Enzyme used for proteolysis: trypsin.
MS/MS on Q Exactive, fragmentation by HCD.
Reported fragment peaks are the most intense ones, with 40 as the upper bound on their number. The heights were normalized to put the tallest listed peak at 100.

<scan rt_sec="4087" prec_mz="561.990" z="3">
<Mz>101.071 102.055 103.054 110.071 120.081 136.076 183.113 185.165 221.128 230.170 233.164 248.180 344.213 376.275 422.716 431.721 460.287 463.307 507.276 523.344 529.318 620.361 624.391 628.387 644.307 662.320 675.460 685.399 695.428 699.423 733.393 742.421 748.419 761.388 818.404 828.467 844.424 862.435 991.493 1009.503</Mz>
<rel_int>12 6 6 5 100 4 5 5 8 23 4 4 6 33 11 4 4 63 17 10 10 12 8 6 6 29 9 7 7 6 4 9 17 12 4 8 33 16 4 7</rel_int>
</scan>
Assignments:
imm(F)	120.081
intact tag	230.170
y1	376.275
y2	463.307
b4-H2O	644.307
b4	662.320
y4	675.460
a5	733.393
b5	761.388
b6-H2O	844.424
b6	862.435
b7-H2O	991.493
b7	1009.503
Best hit: [TMT6plex]-DTDTVTFLVSK[TMT6plex] (almost certain)
Mods: a TMT 6/10/11-plex tag on the N-terminus and a TMT 6/10/11-plex tag on K11; Calculated monoisotopic mass: 1682.9496 Da; Share of listed intensity explained: 62%; Order taken from the database: D1-T4, L8-V9